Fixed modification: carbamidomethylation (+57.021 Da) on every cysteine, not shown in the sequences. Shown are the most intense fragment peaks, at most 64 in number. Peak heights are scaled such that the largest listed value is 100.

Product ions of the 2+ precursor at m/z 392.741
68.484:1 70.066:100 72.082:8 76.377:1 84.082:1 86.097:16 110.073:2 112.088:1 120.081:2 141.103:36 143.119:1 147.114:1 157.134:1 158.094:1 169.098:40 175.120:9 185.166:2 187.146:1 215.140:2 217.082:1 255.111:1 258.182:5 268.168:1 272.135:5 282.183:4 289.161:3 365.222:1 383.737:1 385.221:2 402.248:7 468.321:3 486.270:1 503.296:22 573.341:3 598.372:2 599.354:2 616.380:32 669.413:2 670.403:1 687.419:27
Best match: PALTINR
Probability: 0.99
Modifications: none | Calculated mass: 783.4603 Da | Explained intensity: 89% | Cleavages seen: 6 of 6 | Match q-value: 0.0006 | From protein: 3-ketoacyl-CoA thiolase, mitochondrial (ACAA2, P42765) | Species: Homo sapiens | Measured neutral mass: 783.467 Da | Order taken from the database: none
Peak assignments: y1 175.12, y2 289.16, y3 402.25, y4 503.30, y5 616.38, y6 687.42, b2 169.10, b3 282.18, y1-NH3 158.09, y2-NH3 272.14, y3-NH3 385.22, y4-NH3 486.27, y5-H2O 598.37, y5-NH3 599.35, y6-H2O 669.41, b4-H2O 365.22, a2 141.10, p-H2O 2+ 383.74, int. LT-CO 187.15, int. LT 215.14, immonium P 70.07, immonium L/I 86.10, immonium R-NH3 112.09

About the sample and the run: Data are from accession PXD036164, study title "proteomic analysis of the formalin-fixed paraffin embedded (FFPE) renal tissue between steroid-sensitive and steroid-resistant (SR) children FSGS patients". Derived from Homo sapiens. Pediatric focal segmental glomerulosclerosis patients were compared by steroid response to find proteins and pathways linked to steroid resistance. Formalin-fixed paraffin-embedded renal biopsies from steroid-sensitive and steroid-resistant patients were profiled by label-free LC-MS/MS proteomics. Recorded for this sample: material: kidney biopsy, formalin-fixed paraffin-embedded; clinical group: focal segmental glomerulosclerosis (children). Digestion protease: trypsin. Precursors were fragmented using HCD; instrument: Q Exactive HF.